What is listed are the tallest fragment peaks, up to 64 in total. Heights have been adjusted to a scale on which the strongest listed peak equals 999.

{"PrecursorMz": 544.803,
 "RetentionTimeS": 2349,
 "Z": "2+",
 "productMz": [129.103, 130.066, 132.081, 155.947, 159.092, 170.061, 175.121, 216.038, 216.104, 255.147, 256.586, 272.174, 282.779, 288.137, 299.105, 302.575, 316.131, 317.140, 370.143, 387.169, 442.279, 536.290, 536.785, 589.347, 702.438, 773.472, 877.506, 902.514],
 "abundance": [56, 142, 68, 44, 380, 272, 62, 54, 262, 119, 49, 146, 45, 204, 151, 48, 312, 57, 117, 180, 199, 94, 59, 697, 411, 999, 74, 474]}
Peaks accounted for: {"159.092": "Imm-W", "175.121": "y1", "255.147": "y2-NH3", "272.174": "y2", "288.137": "a2", "316.131": "b2", "387.169": "b3", "442.279": "y4", "536.290": "p-NH3²⁺", "589.347": "y5", "702.438": "y6", "773.472": "y7", "902.514": "y8"}
Peptide call: WEALFGLPR
Probability correct: 0.99
Alternatives: none close
PTMs: none; Matched intensity: 74%; Bond coverage: 7 of 8; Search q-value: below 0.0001; Protein: Carbamoyltransferase (C3Y92_00980, A0A4P6HG22); Residues: 260-268

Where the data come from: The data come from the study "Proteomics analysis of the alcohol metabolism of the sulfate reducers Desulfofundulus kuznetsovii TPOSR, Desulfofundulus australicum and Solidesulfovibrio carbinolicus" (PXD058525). Experimental condition: material: cells; genotype: wild type; treatment: electron donor: methanol; dose: 20 mM; medium: sulfate basal medium with cobalt and vitamin B12; time: mid-exponential phase. The protein sample was treated with trypsin for digestion. Tandem mass spectra were obtained on Orbitrap Exploris 480 by means of HCD fragmentation.